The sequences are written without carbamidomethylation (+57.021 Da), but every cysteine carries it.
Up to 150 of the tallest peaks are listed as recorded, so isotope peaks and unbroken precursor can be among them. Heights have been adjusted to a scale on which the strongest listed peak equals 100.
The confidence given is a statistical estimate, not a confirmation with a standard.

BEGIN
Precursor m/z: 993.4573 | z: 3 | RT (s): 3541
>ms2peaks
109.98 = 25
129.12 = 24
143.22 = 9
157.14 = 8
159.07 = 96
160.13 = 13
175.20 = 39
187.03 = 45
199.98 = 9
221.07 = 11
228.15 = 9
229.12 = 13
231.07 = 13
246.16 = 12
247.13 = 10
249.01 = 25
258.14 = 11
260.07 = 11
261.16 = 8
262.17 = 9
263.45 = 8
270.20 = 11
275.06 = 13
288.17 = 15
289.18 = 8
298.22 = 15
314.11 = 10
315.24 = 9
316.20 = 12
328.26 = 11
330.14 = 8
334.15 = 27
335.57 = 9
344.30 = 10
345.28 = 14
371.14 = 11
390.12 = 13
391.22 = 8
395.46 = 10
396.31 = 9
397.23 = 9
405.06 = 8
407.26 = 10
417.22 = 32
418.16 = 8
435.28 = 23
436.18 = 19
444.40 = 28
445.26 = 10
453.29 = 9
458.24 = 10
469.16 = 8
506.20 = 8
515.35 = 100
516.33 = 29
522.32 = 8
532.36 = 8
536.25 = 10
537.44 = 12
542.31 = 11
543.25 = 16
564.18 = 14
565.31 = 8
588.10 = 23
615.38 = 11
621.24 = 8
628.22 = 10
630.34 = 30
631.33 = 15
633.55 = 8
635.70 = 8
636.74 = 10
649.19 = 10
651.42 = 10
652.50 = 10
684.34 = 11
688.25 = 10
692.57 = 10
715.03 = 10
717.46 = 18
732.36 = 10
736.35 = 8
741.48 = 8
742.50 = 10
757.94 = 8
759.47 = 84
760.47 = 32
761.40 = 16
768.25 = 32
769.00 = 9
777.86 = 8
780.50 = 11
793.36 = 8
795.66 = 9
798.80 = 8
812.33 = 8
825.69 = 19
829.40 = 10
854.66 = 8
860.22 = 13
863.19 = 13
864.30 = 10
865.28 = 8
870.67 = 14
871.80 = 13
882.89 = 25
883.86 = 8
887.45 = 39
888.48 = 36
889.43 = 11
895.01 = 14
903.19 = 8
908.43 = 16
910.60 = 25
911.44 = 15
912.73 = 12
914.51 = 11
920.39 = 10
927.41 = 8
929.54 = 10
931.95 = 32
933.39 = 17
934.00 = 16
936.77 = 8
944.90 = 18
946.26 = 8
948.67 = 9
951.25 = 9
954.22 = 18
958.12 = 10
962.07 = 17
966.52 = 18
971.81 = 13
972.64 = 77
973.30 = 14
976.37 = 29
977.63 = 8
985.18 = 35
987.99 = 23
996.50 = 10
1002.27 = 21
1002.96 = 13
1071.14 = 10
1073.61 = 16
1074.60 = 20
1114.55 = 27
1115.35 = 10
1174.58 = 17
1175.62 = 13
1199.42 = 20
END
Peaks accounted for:
y(1): 175.20
y(2): 246.16
y(3): 345.28
y(4): 458.24
y(5): 515.35
y(6): 630.34
y(7): 759.47
y(8): 887.45
y(9): 1073.61
y(10): 1174.58
y(13)^2+: 717.46
y(14)^2+: 768.25
y(17)^2+: 933.39
b(2): 187.03
b(3): 334.15
b(4): 435.28
b(9): 976.37
b(17)^2+: 903.19
y(1)-H2O: 157.14
y(7)-H2O: 741.48
b(4)-H2O: 417.22
b(6)-H2O: 621.24
imm(H): 109.98
imm(W): 159.07
b(4)-H2O 13C: 418.16
y(5) 13C: 516.33
y(6) 13C: 631.33
y(7) 13C: 760.47
y(10) 13C: 1175.62
Shortlist:
* SVM[Oxidation]TFGISHHTDDTGSDTWKEDGLVAR - almost certain, 99%
Formula: C126H192N36O46S
Theoretical neutral mass: 2977.3512 Da
Precursor mass error: -0.4 ppm
Bond coverage: 17 of 26
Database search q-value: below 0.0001
Stretches of unproven order: S1-V2, F5-H9, T11-D13, G15-D17

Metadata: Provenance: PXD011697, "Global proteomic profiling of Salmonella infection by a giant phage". The sample originates from Salmonella phage SPN3US. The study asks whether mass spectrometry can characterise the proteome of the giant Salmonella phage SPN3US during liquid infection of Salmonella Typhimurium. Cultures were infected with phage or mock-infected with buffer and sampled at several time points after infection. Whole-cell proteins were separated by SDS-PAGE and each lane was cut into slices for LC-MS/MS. The sample: material: cells; medium: M9CA medium with glucose. Proteins were cut into peptides with trypsin. Instrument used: Orbitrap Fusion Lumos. MS2 resolution: low (0.5 m/z tolerance).